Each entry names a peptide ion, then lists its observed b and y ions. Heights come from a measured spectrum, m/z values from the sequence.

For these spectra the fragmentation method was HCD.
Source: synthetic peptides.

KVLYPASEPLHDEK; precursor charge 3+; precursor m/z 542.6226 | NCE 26
147.113 | 54 y(1); 228.171 | 80 b(2); 264.624 | 26 y(4)++; 276.155 | 360 y(2);
301.189 | 120 b(5)++; 336.708 | 50 b(6)++; 341.255 | 92 b(3); 369.693 | 701 y(6)++;
380.224 | 40 b(7)++; 391.182 | 60 y(3); 434.214 | 16 y(7)++; 444.745 | 20 b(8)++;
477.730 | 112 y(8)++; 493.271 | 20 b(9)++; 504.318 | 533 b(4); 513.249 | 7 y(9)++;
528.241 | 213 y(4); 561.775 | 995 y(10)++; 601.371 | 20 b(5); 618.343 | 33 b(11)++;
641.325 | 109 y(5); 643.307 | 340 y(11)++; 672.408 | 241 b(6); 675.856 | 408 b(12)++;
699.849 | 209 y(12)++; 738.378 | 999 y(6); 740.378 | 101 b(13)++; 749.383 | 214 y(13)++;
759.440 | 182 b(7); 867.421 | 76 y(7); 888.483 | 266 b(8); 954.453 | 255 y(8);
1025.490 | 48 y(9); 1098.619 | 23 b(10); 1122.543 | 180 y(10); 1285.606 | 14 y(11)

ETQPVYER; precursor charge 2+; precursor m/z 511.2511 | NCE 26
175.119 | 36 y(1); 231.098 | 25 b(2); 283.650 | 5 y(4)++; 304.162 | 67 y(2);
332.177 | 195 y(5)++; 359.156 | 24 b(3); 396.206 | 10 y(6)++; 446.730 | 5 y(7)++;
467.225 | 189 y(3); 566.293 | 53 y(4); 663.346 | 999 y(5); 791.405 | 86 y(6);
892.452 | 2 y(7)

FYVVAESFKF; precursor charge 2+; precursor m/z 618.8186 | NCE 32
166.086 | 61 y(1); 294.181 | 289 y(2); 311.139 | 999 b(2); 410.207 | 228 b(3);
441.250 | 111 y(3); 509.276 | 22 b(4); 528.282 | 175 y(4); 580.313 | 9 b(5);
657.324 | 131 y(5); 728.361 | 421 y(6); 796.388 | 12 b(7); 827.430 | 541 y(7);
926.498 | 615 y(8); 1071.551 | 8 b(9); 1089.562 | 103 y(9)

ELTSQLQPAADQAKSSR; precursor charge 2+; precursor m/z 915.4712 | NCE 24
175.119 | 16 y(1); 243.134 | 18 b(2); 262.151 | 13 y(2); 344.182 | 16 b(3);
349.183 | 72 y(3); 431.214 | 12 b(4); 477.278 | 26 y(4); 515.767 | 9 y(10)++;
548.315 | 18 y(5); 559.272 | 82 b(5); 579.797 | 14 y(11)++; 636.339 | 45 y(12)++;
672.356 | 126 b(6); 676.374 | 115 y(6); 700.368 | 50 y(13)++; 743.884 | 143 y(14)++;
791.401 | 46 y(7); 794.408 | 173 y(15)++; 800.415 | 180 b(7); 850.950 | 43 y(16)++;
862.438 | 41 y(8); 897.468 | 58 b(8); 933.475 | 38 y(9); 968.505 | 15 b(9);
1030.528 | 999 y(10); 1039.542 | 14 b(10); 1154.569 | 43 b(11); 1158.586 | 248 y(11);
1271.670 | 141 y(12); 1353.664 | 10 b(13); 1399.729 | 34 y(13); 1481.759 | 14 b(14);
1486.761 | 20 y(14); 1587.808 | 7 y(15)